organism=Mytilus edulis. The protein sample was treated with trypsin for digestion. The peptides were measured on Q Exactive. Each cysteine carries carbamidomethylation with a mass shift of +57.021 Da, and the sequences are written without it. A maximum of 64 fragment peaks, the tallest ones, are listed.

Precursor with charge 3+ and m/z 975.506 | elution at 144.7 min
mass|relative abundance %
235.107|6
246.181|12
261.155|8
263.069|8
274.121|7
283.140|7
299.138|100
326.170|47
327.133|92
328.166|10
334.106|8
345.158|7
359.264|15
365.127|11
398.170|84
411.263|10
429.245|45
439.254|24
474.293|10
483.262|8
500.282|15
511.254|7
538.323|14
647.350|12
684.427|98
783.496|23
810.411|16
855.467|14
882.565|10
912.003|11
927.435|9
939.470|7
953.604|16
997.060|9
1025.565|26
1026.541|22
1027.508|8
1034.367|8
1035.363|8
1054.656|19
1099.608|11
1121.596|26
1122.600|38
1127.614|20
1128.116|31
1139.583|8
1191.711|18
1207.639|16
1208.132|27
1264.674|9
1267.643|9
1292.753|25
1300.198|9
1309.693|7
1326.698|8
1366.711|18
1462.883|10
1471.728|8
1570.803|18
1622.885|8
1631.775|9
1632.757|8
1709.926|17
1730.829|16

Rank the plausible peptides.
  YYALCGFGGLLSCGITHTAVVPLDLVK (confidence 0.99)

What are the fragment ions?
| m/z | ion |
|---|---|
| 299.14 | a2 |
| 684.43 | y6 |
| 327.13 | b2 |
| 398.17 | b3 |
| 326.17 | internal PLD |
| 1128.12 | y22^2 M+1 |
| 1208.13 | y23^2 M+1 |
| 1025.57 | y20^2 |
| 1292.75 | y12 |
| 439.25 | internal PLDL |
| 783.50 | y7 |
| 1127.61 | y22^2 |
| 1054.66 | y10 |
| 1191.71 | y11 |
| 1709.93 | y16 |
| 953.60 | y9 |
| 1207.64 | y23^2 |
| 359.26 | y3 |
| 538.32 | internal PLDLV |
| 855.47 | y16^2 |
| 246.18 | y2 |
| 365.13 | internal CGF |
| 912.00 | y17^2 |
| 882.57 | y8 |
| 474.29 | y4 |
| 997.06 | y19^2 |
| 1622.89 | y15 |
| 483.26 | a4 |
| 1632.76 | b15 |
| 345.16 | internal ALC |
| 511.25 | b4 |
| 274.12 | internal LC |
| 235.11 | internal YA |